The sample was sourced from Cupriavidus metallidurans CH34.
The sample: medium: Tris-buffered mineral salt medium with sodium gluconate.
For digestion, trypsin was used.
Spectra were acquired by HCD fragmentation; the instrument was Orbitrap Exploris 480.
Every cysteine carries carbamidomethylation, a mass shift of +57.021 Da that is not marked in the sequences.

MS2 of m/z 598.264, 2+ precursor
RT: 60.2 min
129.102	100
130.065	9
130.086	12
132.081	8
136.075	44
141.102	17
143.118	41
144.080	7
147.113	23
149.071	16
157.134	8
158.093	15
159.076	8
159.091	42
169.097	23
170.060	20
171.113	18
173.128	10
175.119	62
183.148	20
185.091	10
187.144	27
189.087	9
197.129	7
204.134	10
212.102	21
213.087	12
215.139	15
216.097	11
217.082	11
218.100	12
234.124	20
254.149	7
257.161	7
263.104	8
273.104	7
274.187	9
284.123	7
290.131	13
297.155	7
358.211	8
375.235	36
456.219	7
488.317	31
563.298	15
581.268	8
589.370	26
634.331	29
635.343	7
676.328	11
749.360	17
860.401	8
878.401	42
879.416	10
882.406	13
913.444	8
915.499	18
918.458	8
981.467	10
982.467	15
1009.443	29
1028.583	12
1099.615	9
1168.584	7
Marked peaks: y1 175.119, y2 274.187, y3 375.235, y5 563.298, y6 634.331, y7 749.360, y8 878.401, y9 1009.443, y1-NH3 158.093, y2-NH3 257.161, y3-NH3 358.211, a2 290.131, immonium W 159.091
Assignment: WMEDAGMTVR
How sure: secure
Close rivals: n/a
Formula: C50H78N14O16S2 | Share of listed intensity explained: 29% | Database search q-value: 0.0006 | Protein match: Amidase, hydantoinase/carbamoylase (Family) (Rmet_1945, Q1LM02) | Location: 48-57 | Taxon: Cupriavidus metallidurans